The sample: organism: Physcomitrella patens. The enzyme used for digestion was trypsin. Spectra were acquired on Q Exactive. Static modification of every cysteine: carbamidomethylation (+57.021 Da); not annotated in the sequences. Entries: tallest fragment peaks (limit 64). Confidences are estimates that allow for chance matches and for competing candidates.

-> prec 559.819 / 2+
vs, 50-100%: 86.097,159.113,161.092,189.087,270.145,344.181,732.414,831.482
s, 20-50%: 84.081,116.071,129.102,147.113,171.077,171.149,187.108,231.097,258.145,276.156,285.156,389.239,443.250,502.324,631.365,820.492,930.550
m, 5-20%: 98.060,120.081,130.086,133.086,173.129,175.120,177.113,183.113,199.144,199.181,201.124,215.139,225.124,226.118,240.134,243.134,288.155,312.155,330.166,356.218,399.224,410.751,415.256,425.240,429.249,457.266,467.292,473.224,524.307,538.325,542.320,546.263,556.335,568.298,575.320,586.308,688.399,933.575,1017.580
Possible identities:
  TSVVTELIEK (0.99)
Modified residues: none; Molecular formula: C49H87N11O18; Share of listed intensity explained: 82%; Protein match: Helicase ATP-binding domain-containing protein (LOC112282469, A0A2K1KLE9)
Identified fragments:
84.081,imm K-NH3
86.097,imm L/I
129.102,y1-H2O
130.086,y1-NH3
147.113,y1
159.113,SV-CO internal
161.092,a2
171.077,b2-H2O
171.149,VV-CO internal
173.129,VT-CO internal
183.113,VT-H2O internal
187.108,SV internal
189.087,b2
199.144,VV internal
201.124,VT internal
215.139,EL-CO internal
225.124,EL-H2O internal
231.097,TE internal
243.134,EL internal
258.145,y2-H2O
270.145,b3-H2O
276.156,y2
288.155,b3
312.155,VTE-H2O internal
330.166,VTE internal
344.181,TEL internal
356.218,ELI internal
389.239,y3
443.250,VTEL internal
457.266,y8-NH3²⁺
502.324,y4
631.365,y5
732.414,y6
831.482,y7
930.550,y8
1017.580,y9